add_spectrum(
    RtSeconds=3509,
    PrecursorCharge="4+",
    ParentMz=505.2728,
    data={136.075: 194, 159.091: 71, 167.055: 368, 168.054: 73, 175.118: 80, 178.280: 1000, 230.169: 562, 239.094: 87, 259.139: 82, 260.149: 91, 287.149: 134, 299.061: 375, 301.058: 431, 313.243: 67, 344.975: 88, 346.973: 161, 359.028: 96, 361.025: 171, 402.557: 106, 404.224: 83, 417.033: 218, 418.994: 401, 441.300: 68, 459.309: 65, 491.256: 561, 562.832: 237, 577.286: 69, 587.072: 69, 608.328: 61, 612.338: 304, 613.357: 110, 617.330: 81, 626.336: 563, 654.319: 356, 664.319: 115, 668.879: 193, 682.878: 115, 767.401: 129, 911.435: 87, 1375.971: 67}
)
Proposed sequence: FRWSSETK(+229.16)LYSQTR
Probability correct: 99%
Calculated monoisotopic mass: 2017.0584 Da
Intensity explained: 46%
Backbone bonds with an ion: 9 of 13
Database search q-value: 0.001
Precursor neutral mass: 2017.062 Da
Order not fixed by the main ion series: F1-S4, Q12-T13
Fragment ions:
* 136.075 = immonium Y
* 159.091 = immonium W
* 175.118 = y(1)
* 230.169 = cleaved tag
* 259.139 = y(2)-17
* 287.149 = b(2)-17
* 404.224 = y(3)
* 491.256 = y(4)
* 562.832 = y(7)^2
* 577.286 = b(4)
* 613.357 = y(8)^2
* 617.330 = b(8)-18^2
* 626.336 = b(8)^2
* 654.319 = y(5)
* 664.319 = b(5)
* 668.879 = y(9)-18^2
* 682.878 = b(9)^2
* 767.401 = y(6)

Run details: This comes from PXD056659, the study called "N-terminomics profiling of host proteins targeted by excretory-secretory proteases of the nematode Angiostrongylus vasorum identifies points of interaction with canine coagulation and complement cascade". The study covers Canis lupus familiaris and Angiostrongylus vasorum. Experimental condition: material: serum; health: healthy; tmt channels: Angiostrongylus vasorum ESP-treated and PBS control, 5 dogs each; extract: post-polymer N-terminal peptides (TAILS). Digestion protease: trypsin. Peptides were fragmented with HCD and the spectra were recorded on Orbitrap Fusion Lumos.